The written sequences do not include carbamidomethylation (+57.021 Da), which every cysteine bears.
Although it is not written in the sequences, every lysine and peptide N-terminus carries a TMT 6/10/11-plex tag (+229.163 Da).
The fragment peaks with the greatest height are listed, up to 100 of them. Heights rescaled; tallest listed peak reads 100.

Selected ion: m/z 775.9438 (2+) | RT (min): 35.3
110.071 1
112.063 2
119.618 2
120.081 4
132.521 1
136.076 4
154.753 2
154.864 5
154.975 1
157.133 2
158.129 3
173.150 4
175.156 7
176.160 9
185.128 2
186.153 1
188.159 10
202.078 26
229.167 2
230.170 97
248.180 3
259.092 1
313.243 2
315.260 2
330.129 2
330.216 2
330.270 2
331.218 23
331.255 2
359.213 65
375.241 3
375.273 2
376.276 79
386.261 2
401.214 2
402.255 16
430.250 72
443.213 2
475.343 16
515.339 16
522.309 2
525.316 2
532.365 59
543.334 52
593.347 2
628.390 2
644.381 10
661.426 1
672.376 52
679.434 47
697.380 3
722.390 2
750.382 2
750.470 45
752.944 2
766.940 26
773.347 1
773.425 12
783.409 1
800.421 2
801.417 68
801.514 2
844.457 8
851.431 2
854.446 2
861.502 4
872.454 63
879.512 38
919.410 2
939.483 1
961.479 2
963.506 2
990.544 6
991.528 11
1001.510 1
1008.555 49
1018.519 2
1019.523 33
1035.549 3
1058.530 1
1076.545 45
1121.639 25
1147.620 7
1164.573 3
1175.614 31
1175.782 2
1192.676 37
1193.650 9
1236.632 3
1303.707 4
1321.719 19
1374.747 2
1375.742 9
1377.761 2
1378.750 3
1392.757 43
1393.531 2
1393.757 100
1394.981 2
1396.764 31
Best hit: EAIEEAFGVK [firm]
Mods: only the fixed ones; Precursor mass error: -1.7 ppm; Intensity explained: 75%
Ions assigned:
- tag ion, 230.170
- y1, 376.276
- b2, 430.250
- b5, 801.417
- b1, 359.213
- b6, 872.454
- y3, 532.365
- b4, 672.376
- b3, 543.334
- y7, 1008.555
- y4, 679.434
- b8, 1076.545
- y5, 750.470
- y6, 879.512
- y9, 1192.676
- b7, 1019.523
- b9, 1175.614
- precursor-H2O++, 766.940
- y8, 1121.639
- a1, 331.218
- y2, 475.343
- a2, 402.255
- a3, 515.339
- a5, 773.425
- y7-NH3, 991.528
- a4, 644.381
- a6, 844.457
- a9, 1147.620
- y7-H2O, 990.544
- F immonium, 120.081
- y6-H2O, 861.502
- b6-H2O, 854.446
- internal AI-CO, 157.133
- internal EEA, 330.129
- internal AIEE, 443.213
- internal AI, 185.128
- b8-H2O, 1058.530
- b7-H2O, 1001.510
- internal EE, 259.092
- b5-H2O, 783.409
- y4-H2O, 661.426

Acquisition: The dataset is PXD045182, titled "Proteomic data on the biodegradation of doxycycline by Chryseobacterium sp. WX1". Species: Chryseobacterium sp. P567. Sample details: strain: WX1; material: cells; time: 24 h; medium: doxycycline degradation medium. The digesting enzyme was trypsin. Data were collected with HCD fragmentation on Orbitrap Exploris 480.